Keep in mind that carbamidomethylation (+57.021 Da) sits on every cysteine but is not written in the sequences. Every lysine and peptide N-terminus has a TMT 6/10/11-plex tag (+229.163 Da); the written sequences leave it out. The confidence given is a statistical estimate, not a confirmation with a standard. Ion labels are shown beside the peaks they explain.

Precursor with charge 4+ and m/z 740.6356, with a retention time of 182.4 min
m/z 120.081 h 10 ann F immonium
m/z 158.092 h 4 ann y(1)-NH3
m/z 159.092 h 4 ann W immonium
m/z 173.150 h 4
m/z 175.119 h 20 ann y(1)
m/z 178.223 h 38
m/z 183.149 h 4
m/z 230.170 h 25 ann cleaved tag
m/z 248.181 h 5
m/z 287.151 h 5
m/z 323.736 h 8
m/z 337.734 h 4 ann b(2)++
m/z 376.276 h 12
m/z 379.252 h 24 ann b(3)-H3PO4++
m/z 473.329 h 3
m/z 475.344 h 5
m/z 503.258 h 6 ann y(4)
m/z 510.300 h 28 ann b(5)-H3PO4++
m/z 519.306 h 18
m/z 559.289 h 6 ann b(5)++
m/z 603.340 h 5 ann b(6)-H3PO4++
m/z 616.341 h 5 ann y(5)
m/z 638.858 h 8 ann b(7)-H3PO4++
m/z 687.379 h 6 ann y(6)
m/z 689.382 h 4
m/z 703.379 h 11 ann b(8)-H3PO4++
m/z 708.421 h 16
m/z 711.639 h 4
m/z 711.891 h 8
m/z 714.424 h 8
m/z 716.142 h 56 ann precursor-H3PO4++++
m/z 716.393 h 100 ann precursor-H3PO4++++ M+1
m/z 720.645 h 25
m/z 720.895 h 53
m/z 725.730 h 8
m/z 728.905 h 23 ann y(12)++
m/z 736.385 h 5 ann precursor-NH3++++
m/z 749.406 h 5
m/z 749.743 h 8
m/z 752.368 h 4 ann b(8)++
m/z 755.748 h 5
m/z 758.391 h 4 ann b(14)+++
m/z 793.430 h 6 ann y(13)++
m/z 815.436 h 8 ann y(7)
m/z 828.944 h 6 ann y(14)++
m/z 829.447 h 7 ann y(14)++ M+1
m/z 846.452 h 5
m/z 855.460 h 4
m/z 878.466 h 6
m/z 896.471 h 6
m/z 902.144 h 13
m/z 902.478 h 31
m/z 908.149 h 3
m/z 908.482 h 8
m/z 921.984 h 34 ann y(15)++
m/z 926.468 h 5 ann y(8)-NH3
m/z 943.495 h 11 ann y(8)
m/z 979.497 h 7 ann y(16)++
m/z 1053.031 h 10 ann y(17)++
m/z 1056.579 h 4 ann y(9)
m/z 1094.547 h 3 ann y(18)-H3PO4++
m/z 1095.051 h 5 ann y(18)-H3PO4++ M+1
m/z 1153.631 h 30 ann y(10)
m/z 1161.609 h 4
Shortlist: {"SKT(+79.97)FDWAEFRPIQQALAQER": 0.60, "S(+79.97)KTFDWAEFRPIQQALAQER": 0.40}
Positional isomers that this scan does not fully resolve.

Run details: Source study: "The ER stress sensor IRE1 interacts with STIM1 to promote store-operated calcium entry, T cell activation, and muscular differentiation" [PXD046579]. Sample species: Mus musculus. Phosphoproteomic comparison of IRE1 knockout mouse embryonic fibroblasts with knockout cells re-expressing HA-tagged IRE1, grown in 25 mM glucose medium. Biological replicates of both genotypes were TMT-labelled, pooled and analysed in a single multiplexed run after phosphopeptide enrichment. Conditions of this sample: strain: mouse embryonic fibroblasts; material: cells; medium: 25 mM glucose medium; extract: Fe-NTA phosphopeptide enrichment; mixed genotypes: IRE1 knockout and IRE1 knockout with IRE1-HA re-expression. Digestion protease: trypsin. The peptide ions were fragmented by HCD; the mass spectrometer was Orbitrap Fusion Lumos.